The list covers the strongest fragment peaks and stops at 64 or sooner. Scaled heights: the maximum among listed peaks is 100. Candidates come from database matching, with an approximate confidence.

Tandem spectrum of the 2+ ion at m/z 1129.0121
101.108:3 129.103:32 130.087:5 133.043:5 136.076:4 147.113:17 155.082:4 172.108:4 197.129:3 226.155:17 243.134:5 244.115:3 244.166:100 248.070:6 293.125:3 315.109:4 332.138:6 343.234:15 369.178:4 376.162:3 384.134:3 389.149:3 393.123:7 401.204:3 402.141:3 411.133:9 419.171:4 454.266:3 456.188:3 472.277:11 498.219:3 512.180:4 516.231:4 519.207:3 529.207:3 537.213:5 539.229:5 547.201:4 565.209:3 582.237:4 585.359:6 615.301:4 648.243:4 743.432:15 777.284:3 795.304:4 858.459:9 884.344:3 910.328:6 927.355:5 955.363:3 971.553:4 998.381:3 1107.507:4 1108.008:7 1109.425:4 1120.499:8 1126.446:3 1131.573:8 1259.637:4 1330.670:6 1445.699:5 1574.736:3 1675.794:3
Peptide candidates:
- (carb)-KC(cam)SYTEDAQC(cam)IDGTIEVPK - highly likely
Theoretical neutral mass: 2256.0038 Da
Matched intensity: 83%
Bonds covered: 17 of 18
Organism: Homo sapiens
Order not fixed by the main ion series: G13-T14
Fragment assignments:
147.113,y1
244.166,y2
343.234,y3
472.277,y4
585.359,y5
743.432,y7
858.459,y8
971.553,y9
1131.573,y10
1259.637,y11
1330.670,y12
1445.699,y13
1574.736,y14
1675.794,y15
172.108,b1
332.138,b2
419.171,b3
582.237,b4
927.355,b7
998.381,b8
1126.446,b9
129.103,y1-18
130.087,y1-17
226.155,y2-18
454.266,y4-18
315.109,b2-17
402.141,b3-17
565.209,b4-17
795.304,b6-17
910.328,b7-17
1109.425,b9-17
1120.499,precursor-17^2
197.129,internal VP
243.134,internal IE
248.070,internal C(cam)S
389.149,internal C(cam)ID
393.123,internal C(cam)SY-18
401.204,internal GTIE
411.133,internal C(cam)SY
512.180,internal C(cam)SYT
101.108,immonium K
133.043,immonium C(cam)
136.076,immonium Y

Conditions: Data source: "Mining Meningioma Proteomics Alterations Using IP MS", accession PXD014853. Material from Homo sapiens was analysed. Recorded for this sample: material: brain tumor tissue lysate; treatment: immunoprecipitation with anti-ANXA2 antibody; extract: ANXA2 immunoprecipitate, SDS-PAGE separated. Proteolysis was carried out with trypsin. Measured on Q Exactive (HCD).